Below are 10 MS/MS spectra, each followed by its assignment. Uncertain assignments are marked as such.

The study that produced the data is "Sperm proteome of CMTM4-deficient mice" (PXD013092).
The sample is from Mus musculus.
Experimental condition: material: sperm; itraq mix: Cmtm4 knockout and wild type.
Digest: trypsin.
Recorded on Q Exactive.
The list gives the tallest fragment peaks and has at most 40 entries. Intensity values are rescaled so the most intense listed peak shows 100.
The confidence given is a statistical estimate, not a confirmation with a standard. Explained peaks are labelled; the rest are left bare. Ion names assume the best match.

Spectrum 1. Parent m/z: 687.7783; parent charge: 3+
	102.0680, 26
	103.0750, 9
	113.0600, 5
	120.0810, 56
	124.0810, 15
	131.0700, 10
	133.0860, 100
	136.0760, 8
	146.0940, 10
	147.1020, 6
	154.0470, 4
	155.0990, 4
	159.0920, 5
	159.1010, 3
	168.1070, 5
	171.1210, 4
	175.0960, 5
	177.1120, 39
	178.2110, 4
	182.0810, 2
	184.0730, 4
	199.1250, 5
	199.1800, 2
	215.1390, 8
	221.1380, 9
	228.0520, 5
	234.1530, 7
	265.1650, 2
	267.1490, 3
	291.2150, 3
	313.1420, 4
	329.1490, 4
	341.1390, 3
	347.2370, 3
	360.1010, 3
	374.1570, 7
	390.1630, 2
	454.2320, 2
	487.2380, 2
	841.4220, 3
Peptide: unknown
Measured neutral mass: 2060.313 Da

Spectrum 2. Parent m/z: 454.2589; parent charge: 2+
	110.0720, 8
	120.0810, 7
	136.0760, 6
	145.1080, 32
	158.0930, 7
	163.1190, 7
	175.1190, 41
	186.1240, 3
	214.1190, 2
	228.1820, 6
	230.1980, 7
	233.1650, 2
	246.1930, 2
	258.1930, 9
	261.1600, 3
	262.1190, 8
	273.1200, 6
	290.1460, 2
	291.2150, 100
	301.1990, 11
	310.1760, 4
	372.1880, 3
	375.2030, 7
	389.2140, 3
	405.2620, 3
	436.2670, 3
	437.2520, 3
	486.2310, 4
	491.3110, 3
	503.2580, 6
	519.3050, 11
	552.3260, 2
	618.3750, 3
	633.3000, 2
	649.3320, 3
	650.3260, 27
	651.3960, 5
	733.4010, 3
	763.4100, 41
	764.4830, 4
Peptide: not identified
Measured neutral mass: 906.503 Da

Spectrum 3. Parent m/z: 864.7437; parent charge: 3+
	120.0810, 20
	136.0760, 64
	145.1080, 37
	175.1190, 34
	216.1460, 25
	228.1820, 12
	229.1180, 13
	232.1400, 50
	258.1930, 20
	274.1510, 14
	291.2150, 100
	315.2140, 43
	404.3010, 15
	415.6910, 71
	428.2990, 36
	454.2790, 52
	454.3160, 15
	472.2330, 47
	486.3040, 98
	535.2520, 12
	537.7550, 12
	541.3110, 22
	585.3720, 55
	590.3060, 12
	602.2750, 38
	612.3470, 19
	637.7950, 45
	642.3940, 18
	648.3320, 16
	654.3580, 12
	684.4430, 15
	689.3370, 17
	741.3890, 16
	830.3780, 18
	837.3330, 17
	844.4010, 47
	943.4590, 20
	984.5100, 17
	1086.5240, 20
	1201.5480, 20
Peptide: not identified
Measured neutral mass: 2591.209 Da

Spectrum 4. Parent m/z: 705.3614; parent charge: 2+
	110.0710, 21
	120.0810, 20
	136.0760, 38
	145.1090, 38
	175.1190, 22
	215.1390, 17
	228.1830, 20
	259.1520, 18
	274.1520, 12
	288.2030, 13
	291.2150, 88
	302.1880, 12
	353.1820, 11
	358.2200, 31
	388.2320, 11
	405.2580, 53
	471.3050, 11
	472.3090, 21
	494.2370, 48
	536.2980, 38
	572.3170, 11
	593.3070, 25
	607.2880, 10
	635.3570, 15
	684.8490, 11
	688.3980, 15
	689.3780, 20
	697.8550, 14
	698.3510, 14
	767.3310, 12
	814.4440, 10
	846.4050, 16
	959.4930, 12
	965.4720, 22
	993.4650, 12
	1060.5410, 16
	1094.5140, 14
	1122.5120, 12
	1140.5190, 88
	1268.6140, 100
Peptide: no peptide assigned
Measured neutral mass: 1408.708 Da

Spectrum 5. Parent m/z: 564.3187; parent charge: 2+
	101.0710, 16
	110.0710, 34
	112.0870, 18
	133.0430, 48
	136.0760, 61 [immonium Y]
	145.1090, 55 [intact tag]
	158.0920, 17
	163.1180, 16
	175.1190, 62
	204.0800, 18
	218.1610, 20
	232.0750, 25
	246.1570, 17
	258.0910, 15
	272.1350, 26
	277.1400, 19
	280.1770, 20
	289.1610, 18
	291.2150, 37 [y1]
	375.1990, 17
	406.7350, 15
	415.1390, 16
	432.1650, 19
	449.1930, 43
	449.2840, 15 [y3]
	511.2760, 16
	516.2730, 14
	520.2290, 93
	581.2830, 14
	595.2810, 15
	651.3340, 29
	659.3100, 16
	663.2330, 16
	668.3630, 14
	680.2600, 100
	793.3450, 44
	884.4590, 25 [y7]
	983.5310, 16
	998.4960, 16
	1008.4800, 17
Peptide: (+144.10)-VYGNTGTK(+144.10)
ID confidence: 0.45
Lower-ranked matches: something else, probability 0.55
Measured neutral mass: 1126.623 Da

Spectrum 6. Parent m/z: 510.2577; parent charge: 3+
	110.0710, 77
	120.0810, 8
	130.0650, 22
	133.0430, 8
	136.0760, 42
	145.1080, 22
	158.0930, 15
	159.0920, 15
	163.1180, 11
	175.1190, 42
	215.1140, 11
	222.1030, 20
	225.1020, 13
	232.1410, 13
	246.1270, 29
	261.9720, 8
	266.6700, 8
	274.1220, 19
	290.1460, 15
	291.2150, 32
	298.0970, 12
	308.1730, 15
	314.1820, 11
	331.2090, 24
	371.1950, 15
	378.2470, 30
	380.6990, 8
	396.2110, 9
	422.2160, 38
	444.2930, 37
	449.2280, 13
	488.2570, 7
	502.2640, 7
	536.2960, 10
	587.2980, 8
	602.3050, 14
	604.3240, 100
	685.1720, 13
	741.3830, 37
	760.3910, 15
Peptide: unidentified
Measured neutral mass: 1527.751 Da

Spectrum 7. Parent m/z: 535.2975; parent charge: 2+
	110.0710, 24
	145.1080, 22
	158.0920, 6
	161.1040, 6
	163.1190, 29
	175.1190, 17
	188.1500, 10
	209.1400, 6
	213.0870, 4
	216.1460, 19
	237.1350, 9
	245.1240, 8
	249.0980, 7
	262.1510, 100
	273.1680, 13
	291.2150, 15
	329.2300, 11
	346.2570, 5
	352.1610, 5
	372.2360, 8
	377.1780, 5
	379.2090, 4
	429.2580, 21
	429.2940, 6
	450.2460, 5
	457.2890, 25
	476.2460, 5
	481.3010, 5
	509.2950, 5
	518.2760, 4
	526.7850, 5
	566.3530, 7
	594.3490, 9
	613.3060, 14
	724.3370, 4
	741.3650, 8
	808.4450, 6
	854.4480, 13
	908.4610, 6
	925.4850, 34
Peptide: no peptide assigned
Measured neutral mass: 1068.580 Da

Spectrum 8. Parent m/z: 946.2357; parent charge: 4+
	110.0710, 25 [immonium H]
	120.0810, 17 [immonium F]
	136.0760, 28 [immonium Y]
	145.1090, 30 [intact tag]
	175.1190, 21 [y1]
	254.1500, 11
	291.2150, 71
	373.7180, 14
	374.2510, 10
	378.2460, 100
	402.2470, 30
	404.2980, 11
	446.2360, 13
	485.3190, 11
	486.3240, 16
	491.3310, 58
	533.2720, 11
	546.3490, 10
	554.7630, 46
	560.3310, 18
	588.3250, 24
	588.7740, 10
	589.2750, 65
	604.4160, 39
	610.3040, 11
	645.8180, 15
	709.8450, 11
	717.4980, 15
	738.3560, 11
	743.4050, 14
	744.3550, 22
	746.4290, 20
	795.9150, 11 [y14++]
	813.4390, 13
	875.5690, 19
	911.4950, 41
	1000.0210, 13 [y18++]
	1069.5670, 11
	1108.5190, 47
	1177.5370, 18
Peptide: (+144.10)-NLEGADILSNTFYSNGLHTPYETTIRPTASQAR
ID confidence: 0.60
Lower-ranked matches: (+144.10)-LSGPSPFSSAFNSLSLDQDSGLLM(+15.99)FK(+144.10)GERHPR, probability 0.10; something else, probability 0.30
Measured neutral mass: 3780.914 Da

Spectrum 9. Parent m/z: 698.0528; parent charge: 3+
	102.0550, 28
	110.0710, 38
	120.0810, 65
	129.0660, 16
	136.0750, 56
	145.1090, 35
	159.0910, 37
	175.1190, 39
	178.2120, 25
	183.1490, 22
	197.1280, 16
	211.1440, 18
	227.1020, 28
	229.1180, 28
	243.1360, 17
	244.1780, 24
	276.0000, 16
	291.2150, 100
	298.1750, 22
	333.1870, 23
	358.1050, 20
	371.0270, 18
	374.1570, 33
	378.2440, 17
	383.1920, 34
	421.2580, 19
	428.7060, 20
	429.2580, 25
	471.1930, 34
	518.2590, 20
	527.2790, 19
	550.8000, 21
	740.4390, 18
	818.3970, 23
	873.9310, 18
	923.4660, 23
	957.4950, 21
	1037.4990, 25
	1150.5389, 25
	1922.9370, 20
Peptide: none found
Measured neutral mass: 2091.137 Da

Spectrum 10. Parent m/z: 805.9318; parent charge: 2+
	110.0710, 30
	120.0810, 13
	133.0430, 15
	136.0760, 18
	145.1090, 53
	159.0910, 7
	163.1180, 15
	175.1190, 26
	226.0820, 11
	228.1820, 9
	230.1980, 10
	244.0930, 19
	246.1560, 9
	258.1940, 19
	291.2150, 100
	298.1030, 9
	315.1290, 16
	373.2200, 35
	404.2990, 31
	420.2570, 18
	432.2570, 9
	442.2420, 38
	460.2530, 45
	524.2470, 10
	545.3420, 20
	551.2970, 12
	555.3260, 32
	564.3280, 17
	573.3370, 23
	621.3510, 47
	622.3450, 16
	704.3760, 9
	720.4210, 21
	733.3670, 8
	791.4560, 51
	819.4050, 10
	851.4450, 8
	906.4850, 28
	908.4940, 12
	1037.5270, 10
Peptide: unknown
Measured neutral mass: 1609.849 Da